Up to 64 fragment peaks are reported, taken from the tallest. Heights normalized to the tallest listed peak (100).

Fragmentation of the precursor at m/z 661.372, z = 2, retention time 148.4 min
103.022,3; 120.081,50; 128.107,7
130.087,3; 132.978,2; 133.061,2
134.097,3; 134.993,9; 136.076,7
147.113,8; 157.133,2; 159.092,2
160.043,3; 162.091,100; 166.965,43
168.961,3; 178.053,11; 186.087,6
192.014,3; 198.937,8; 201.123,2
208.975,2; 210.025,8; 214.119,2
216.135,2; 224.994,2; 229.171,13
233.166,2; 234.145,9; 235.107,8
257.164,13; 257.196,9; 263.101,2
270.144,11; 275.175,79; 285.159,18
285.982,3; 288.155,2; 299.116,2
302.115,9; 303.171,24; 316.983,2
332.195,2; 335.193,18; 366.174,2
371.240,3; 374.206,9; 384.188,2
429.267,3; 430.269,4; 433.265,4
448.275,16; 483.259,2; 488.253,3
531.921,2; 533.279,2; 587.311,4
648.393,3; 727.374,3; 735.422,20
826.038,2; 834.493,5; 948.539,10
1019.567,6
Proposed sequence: (ac)-FLANVSTVLTSK
Confidence: 90%
Runners-up: -
Chemical formula: C60H100N14O19; Theoretical neutral mass: 1320.7289 Da; Explained intensity: 66%; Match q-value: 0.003; From protein: Hemoglobin subunit alpha (HBA, P01966); Location: 129-140; Taxon: Bos taurus; Observed mass: 1320.729 Da; Order not fixed by the main ion series: F1-L2, T7-V8
Interpreted peaks:
103.022,3 (unassigned); 120.081,50 (Imm-F); 128.107,7 (unassigned)
130.087,3 (y1-NH3); 132.978,2 (unassigned); 133.061,2 (unassigned)
134.097,3 (unassigned); 134.993,9 (unassigned); 136.076,7 (unassigned)
147.113,8 (y1); 157.133,2 (unassigned); 159.092,2 (unassigned)
160.043,3 (unassigned); 162.091,100 (a1); 166.965,43 (unassigned)
168.961,3 (unassigned); 178.053,11 (unassigned); 186.087,6 (int. AN)
192.014,3 (unassigned); 198.937,8 (unassigned); 201.123,2 (int. TV)
208.975,2 (unassigned); 210.025,8 (unassigned); 214.119,2 (int. NV)
216.135,2 (y2-H2O); 224.994,2 (unassigned); 229.171,13 (unassigned)
233.166,2 (unassigned); 234.145,9 (y2); 235.107,8 (unassigned)
257.164,13 (unassigned); 257.196,9 (unassigned); 263.101,2 (unassigned)
270.144,11 (int. VST-H2O); 275.175,79 (a2); 285.159,18 (b2-H2O)
285.982,3 (unassigned); 288.155,2 (int. VST); 299.116,2 (unassigned)
302.115,9 (unassigned); 303.171,24 (b2); 316.983,2 (unassigned)
332.195,2 (unassigned); 335.193,18 (y3); 366.174,2 (unassigned)
371.240,3 (unassigned); 374.206,9 (b3); 384.188,2 (unassigned)
429.267,3 (unassigned); 430.269,4 (y4-H2O); 433.265,4 (unassigned)
448.275,16 (y4); 483.259,2 (unassigned); 488.253,3 (b4)
531.921,2 (unassigned); 533.279,2 (unassigned); 587.311,4 (b5)
648.393,3 (y6); 727.374,3 (unassigned); 735.422,20 (y7)
826.038,2 (unassigned); 834.493,5 (y8); 948.539,10 (y9)
1019.567,6 (y10)

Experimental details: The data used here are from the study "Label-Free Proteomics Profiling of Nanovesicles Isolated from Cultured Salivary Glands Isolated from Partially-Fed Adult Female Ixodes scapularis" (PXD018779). The sample is from Ixodes scapularis. Sample details: material: salivary gland extracellular vesicles; time: partially fed adult female, 24 hours ex vivo culture; medium: L15C300 vesicle-free medium; extract: sucrose gradient vesicle fraction. Proteins were proteolysed with trypsin. MS/MS acquired on Q Exactive HF.